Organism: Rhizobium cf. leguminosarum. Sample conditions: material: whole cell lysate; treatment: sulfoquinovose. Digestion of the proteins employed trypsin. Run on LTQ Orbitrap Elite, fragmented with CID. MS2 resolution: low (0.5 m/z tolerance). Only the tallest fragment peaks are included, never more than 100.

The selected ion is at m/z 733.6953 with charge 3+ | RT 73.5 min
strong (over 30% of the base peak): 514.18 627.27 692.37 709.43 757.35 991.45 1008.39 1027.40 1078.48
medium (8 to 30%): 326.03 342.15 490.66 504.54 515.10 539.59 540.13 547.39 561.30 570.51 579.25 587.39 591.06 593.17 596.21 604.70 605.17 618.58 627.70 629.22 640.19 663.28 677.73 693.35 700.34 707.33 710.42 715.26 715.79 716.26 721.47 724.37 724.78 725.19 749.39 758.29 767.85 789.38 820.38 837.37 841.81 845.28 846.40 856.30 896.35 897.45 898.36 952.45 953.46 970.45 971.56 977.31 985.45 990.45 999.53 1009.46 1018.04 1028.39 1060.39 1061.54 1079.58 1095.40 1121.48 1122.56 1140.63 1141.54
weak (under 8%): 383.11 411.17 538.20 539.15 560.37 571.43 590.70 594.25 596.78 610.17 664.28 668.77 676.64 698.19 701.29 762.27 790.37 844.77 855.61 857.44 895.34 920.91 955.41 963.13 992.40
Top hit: MEDKDIIYISN[+0.9840]SDSVELVK (90%)
Modified residues: deamidation on N11
Molecular formula: C95H155N21O36S
Calculated mass: 2198.0664 Da
Mass error: -1.1 ppm
Explained intensity: 29%
Bond coverage: 10 of 18
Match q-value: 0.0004
Neutral mass: 2198.064 Da
Fragment annotation:
1008.39 → b8
1078.48 → y10
1027.40 → b18^2
991.45 → y9
1121.48 → b9
845.28 → b7
604.70 → b10^2
561.30 → b9^2
677.73 → y12^2
715.26 → b6-NH3
856.30 → b15^2
1079.58 → y10 isotope
587.39 → y5
789.38 → y7
1122.56 → b9 isotope
1009.46 → b8 isotope
342.15 → y3-NH3
990.45 → b8-H2O
977.31 → b17^2
846.40 → b7 isotope
992.40 → y9 isotope
668.77 → y12-H2O^2
790.37 → y7 isotope
920.91 → b16^2